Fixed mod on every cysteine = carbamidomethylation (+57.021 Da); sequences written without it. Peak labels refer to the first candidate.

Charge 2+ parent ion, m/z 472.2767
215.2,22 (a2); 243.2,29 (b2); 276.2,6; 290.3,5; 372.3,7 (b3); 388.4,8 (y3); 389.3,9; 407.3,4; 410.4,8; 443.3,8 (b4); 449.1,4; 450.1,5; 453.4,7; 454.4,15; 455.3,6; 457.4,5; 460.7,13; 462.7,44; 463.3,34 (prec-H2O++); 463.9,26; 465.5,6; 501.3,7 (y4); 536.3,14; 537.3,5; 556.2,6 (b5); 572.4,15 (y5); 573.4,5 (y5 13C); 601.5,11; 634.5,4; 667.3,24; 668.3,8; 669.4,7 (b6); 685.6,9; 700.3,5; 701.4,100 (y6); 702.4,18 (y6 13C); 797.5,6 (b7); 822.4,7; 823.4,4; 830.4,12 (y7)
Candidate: IEEALLQK, confident
Modifications: none
Calculated monoisotopic mass: 942.5386 Da
Intensity explained: 53%
Backbone bonds with an ion: 7 of 7
Stretches of unproven order: none

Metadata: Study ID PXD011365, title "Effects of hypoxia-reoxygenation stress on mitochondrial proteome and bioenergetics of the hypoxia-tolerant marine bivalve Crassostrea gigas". The sample under study is from Magallana gigas. Sample details: material: gill mitochondria; extract: phosphoprotein-enriched mitochondrial proteins. Enzymatic digestion was performed using trypsin. Fragments were measured at unit resolution, so match them within 0.5 m/z.